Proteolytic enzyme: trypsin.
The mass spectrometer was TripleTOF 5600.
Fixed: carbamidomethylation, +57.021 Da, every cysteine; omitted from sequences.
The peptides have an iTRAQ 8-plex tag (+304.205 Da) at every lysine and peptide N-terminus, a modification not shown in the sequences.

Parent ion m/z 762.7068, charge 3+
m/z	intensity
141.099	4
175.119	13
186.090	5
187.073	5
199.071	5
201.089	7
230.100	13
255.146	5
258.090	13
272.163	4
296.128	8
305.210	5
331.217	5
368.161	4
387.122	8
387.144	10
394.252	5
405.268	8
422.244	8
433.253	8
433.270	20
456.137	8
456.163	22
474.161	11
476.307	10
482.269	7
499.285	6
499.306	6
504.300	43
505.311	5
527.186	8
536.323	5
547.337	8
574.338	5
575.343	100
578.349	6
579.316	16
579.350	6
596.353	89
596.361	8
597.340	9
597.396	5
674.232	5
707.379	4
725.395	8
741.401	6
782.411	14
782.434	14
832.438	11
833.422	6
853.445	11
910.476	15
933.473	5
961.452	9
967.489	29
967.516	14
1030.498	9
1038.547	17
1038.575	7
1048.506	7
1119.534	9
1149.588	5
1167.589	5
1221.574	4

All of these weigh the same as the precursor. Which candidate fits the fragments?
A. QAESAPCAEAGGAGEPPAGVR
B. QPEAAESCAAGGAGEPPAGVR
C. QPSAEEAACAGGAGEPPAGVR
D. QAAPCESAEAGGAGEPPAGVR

D; QAAPCESAEAGGAGEPPAGVR.

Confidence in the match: almost certain
Peak labels:
175.119 y1
187.073 internal-GE
258.090 internal-PC
433.270 b1
476.307 a2
482.269 y5-NH3
499.306 y5
504.300 b2
575.343 b3
579.316 y6-NH3
596.353 y6
707.379 y7-H2O
725.395 y7
782.411 y8
832.438 b5
853.445 y9
910.476 y10
967.489 y11
1030.498 b7-H2O
1038.547 y12
1048.506 b7
1119.534 b8
1149.588 y13-H2O
1167.589 y13
1221.574 y14-NH3